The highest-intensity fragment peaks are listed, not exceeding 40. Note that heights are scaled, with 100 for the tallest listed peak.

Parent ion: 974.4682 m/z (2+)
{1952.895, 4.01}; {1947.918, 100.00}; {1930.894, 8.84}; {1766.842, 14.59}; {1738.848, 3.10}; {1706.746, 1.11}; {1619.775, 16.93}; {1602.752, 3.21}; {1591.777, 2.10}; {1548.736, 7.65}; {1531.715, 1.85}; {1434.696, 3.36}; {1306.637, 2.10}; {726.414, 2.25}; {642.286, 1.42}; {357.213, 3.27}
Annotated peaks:
1548.736 y14
1619.775 y15 +A
1531.715 y14-NH3
1602.752 y15-NH3
642.286 b12-NH3++
Putative peptide: EQAAQKKENSEGGEEEGK (tentative)

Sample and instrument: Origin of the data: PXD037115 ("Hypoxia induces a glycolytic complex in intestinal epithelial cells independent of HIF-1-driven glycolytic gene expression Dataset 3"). Source species: Homo sapiens. Conditions of this sample: strain: Caco-2; material: cells. The proteins underwent trypsin digestion. The instrument was Q Exactive. The peak lists were processed by MaxQuant, which moves fragments of known charge to their 1+ m/z.